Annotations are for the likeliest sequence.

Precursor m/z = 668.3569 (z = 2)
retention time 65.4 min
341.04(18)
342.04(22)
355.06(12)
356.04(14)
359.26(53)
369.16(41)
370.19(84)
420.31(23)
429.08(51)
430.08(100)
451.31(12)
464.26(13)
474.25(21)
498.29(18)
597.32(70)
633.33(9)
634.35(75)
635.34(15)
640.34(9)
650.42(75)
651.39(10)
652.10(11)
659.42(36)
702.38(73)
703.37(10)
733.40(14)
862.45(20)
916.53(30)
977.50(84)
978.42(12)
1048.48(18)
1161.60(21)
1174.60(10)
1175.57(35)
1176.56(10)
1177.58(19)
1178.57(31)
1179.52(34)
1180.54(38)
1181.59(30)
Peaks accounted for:
* 359.26 = y(3)
* 474.25 = y(4)
* 702.38 = y(6)
* 916.53 = y(8)
* 420.31 = b(1)
* 634.35 = b(3)
* 733.40 = b(4)
* 862.45 = b(5)
* 977.50 = b(6)
* 1048.48 = b(7)
* 1161.60 = b(8)
* 659.42 = precursor-H2O++
* 635.34 = b(3) isotope
* 703.37 = y(6) isotope
* 978.42 = b(6) isotope
Likeliest peptide: [TMTpro]-DVDVEDALR
Reliability: 99%
Matched intensity: 39%
Cleavages seen: 7 of 8
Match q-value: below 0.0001
Taxon: Streptomyces formicae
Observed mass: 1334.699 Da

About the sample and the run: Organism(s): Streptomyces formicae. Enzyme: trypsin. The mass spectrometer used was Orbitrap Eclipse, with CID as the fragmentation method. Fragment m/z values are accurate only to about 0.5.